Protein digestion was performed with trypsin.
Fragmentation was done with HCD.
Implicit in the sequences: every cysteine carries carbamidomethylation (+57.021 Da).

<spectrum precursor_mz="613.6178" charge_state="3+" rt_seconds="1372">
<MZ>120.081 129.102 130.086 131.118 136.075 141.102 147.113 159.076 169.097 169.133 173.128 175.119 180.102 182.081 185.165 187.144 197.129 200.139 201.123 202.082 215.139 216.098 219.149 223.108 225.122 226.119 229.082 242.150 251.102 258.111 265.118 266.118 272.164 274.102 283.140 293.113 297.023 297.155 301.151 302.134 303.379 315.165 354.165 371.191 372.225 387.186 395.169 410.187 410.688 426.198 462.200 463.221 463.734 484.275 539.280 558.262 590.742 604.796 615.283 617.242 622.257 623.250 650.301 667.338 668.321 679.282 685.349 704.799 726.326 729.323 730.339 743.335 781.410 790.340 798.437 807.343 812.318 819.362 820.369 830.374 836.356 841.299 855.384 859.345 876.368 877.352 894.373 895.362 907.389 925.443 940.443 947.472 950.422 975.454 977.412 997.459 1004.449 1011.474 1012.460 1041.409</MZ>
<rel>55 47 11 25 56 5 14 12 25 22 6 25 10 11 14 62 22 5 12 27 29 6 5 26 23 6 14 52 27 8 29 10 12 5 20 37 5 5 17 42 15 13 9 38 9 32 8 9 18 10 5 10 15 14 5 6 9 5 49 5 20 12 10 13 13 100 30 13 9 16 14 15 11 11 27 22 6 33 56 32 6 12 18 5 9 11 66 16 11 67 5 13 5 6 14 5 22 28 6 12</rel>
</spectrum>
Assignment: LQEISNLM(ox)SQGGNM(ox)ER - 99%
Mods: oxidation on M8 and oxidation on M14
Formula: C72H123N23O29S2
Calculated mass: 1837.8298 Da
Matched intensity: 34%
Cleavages seen: 10 of 15
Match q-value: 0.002
Residues the ladder does not order: L1-Q2, S5-N6, G12-E15
Annotation: 175.119 [y1] | 622.257 [y5] | 679.282 [y6] | 807.343 [y7] | 894.373 [y8] | 1041.409 [y9] | 242.150 [b2] | 371.191 [b3] | 484.275 [b4] | 685.349 [b6] | 798.437 [b7] | 558.262 [y5-CH4SO] | 615.283 [y6-CH4SO] | 395.169 [y7-H2O 2+] | 830.374 [y8-CH4SO] | 876.368 [y8-H2O] | 877.352 [y8-NH3] | 977.412 [y9-CH4SO] | 726.326 [y13-NH3 2+] | 790.340 [y14-H2O 2+] | 225.122 [b2-NH3] | 354.165 [b3-NH3] | 667.338 [b6-H2O] | 668.321 [b6-NH3] | 781.410 [b7-NH3] | 297.155 [int(ISN-H2O)] | 315.165 [int(ISN)] | 462.200 [int(SNLM(ox))]